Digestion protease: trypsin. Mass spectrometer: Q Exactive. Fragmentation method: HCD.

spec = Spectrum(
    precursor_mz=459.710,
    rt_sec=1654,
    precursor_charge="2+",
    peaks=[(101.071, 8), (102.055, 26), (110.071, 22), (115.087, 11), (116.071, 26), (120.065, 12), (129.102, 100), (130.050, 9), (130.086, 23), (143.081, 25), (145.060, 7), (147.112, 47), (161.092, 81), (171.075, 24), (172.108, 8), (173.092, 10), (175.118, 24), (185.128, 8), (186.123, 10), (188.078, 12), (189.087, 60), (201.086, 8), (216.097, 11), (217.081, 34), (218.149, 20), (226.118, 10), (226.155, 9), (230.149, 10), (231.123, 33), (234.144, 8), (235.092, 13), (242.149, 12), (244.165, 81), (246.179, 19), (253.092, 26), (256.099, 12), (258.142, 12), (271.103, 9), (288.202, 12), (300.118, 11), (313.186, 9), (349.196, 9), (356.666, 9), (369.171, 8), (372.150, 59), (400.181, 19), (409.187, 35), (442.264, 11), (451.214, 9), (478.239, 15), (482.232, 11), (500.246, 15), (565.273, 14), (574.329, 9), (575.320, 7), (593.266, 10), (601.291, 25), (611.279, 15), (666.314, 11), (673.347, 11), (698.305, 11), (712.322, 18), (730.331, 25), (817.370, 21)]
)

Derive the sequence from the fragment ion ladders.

With a charge of 2+, the precursor at m/z 459.710 amounts to 917.405 Da as a neutral molecule.

y ions: C-terminus first, starting mass water plus a proton (19.018):
y1 120.065: +101.047 = T
y2 235.092: +115.027 = D
y3 372.150: +137.058 = H
y4 500.246: +128.096 = K
y5 601.291: +101.045 = T
y6 730.331: +129.040 = E
y7 817.370: +87.039 = S
From the last y ion to the intact peptide (MH+): 101.04 = T

Match: TSETKHDT, calculated mass 917.409 Da.

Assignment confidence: 99%
Peak labels: 161.09 is a2; 189.09 is b2; 372.15 is y3; 409.19 is y7++; 217.08 is y2-H2O; 102.06 is y1-H2O; 253.09 is internal HD; 601.29 is y5; 730.33 is y6; 171.08 is b2-H2O; 110.07 is Imm-H; 817.37 is y7; 400.18 is b7++; 712.32 is y6-H2O; 500.25 is y4; 235.09 is y2; 120.07 is y1; 300.12 is b3-H2O; 666.31 is b6-H2O; 482.23 is y4-H2O; 230.15 is internal TK; 356.67 is y6-H2O++